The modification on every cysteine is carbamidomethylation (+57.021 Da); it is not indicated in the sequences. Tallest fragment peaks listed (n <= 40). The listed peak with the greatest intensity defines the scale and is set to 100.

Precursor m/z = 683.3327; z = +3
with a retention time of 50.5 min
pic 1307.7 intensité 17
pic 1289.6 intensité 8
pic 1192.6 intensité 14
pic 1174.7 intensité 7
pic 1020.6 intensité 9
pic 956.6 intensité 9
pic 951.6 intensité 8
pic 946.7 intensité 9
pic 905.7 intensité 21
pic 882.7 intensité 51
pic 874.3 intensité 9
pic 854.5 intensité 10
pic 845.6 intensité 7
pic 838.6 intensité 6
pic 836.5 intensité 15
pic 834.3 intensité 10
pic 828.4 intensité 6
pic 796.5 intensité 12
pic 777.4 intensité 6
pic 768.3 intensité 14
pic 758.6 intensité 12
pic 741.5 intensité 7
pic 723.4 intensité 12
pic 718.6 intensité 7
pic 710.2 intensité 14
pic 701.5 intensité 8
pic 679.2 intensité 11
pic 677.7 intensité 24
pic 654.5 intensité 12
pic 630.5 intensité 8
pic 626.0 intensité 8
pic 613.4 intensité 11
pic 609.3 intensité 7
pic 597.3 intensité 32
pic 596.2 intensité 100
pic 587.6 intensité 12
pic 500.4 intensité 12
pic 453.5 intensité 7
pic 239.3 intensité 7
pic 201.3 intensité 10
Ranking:
* HTFNIQDGDDFQDRVLK | 0.99
Mods: none | Calculated mass: 2046.9759 Da | Precursor mass error: +0.2 ppm | Share of listed intensity explained: 43% | From protein: Thioredoxin, mitochondrial isoform X1 (TXN2, A0ABM5GEU5) | Location: 78-94 | Species: Pogona vitticeps | Measured neutral mass: 2046.976 Da
Interpreted peaks: 239.3 b2, 453.5 y7^2+, 500.4 b4, 613.4 b5, 630.5 y5, 654.5 y11^2+, 677.7 parent-H2O^3+, 710.2 b12^2+, 718.6 y12^2+, 723.4 b6-H2O, 741.5 b6, 758.6 y6, 828.4 a7, 836.5 b14-H2O^2+, 838.6 b7-H2O, 845.6 b14^2+, 905.7 y7 or y15^2+, 951.6 b16^2+, 1020.6 y8, 1174.7 y10-H2O, 1192.6 y10, 1307.7 y11

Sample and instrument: Organism(s): Pogona vitticeps. Peptides were generated by digestion with trypsin. The experiment used Orbitrap Fusion Lumos as its mass spectrometer. Expect fragment mass errors of up to 0.5 m/z.